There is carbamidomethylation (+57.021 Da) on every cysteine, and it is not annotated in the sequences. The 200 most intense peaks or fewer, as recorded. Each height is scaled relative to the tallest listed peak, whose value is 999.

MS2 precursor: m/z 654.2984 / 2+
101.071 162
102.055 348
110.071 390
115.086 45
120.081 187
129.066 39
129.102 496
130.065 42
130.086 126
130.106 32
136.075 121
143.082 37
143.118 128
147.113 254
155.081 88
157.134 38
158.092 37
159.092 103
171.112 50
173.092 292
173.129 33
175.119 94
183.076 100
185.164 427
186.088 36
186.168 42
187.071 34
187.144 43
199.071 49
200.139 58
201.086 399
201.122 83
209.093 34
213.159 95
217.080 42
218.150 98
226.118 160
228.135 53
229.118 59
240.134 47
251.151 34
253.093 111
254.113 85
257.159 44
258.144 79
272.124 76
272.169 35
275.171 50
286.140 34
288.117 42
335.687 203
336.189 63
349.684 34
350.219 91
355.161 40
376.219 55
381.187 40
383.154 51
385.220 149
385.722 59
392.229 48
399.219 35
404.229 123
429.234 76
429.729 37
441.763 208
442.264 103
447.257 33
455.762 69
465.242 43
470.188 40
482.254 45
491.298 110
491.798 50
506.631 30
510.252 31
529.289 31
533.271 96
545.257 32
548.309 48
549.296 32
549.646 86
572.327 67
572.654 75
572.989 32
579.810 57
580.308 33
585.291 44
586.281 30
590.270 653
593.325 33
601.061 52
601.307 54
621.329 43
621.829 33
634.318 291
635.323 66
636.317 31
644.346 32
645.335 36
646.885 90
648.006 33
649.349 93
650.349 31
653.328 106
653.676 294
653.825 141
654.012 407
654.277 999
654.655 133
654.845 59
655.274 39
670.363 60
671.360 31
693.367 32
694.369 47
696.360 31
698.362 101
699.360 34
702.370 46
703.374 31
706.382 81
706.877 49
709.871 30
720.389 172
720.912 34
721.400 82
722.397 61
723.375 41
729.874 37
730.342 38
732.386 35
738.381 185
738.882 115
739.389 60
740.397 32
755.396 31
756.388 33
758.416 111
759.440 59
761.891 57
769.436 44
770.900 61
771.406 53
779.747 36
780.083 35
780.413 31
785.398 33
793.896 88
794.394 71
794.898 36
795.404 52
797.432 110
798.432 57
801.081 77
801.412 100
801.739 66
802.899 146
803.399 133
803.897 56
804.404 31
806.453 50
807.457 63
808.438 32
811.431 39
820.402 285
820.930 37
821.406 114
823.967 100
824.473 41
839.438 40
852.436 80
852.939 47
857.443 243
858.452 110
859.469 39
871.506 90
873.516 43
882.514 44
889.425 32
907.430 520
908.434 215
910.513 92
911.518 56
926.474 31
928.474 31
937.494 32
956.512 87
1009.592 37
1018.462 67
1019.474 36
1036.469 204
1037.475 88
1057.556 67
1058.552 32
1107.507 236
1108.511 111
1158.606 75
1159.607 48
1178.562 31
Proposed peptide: EAAESWTEWAK
Probability correct: 99%
Calculated mass: 1306.5830 Da | Error: -0.6 ppm | Measured neutral mass: 1306.582 Da
Marked peaks:
- 907.430: y7
- 129.102: y1-H2O
- 201.086: b2
- 102.055: a1
- 173.092: a2
- 634.318: y5
- 820.402: y6
- 147.113: y1
- 1107.507: y9
- 908.434: y7 isotope
- 1036.469: y8
- 130.086: y1-NH3
- 404.229: y3
- 821.406: y6 isotope
- 1108.511: y9 isotope
- 159.092: immonium W
- 183.076: b2-H2O
- 218.150: y2
- 533.271: y4
- 1037.475: y8 isotope
- 254.113: b3-H2O
- 201.122: y2-NH3
- 272.124: b3
- 1018.462: y8-H2O
- 635.323: y5 isotope
- 200.139: y2-H2O
- 383.154: b4-H2O
- 288.117: internal AES
- 470.188: b5-H2O
- 1019.474: y8-H2O isotope
- 889.425: y7-H2O
- 130.106: y1-H2O isotope
- 545.257: y9-H2O^2+

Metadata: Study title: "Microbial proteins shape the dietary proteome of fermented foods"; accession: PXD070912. Sample conditions: material: tempeh; extract: SDS lysate, S-Trap tryptic peptides. The sample was digested using trypsin. Instrument: Orbitrap Exploris 480, HCD.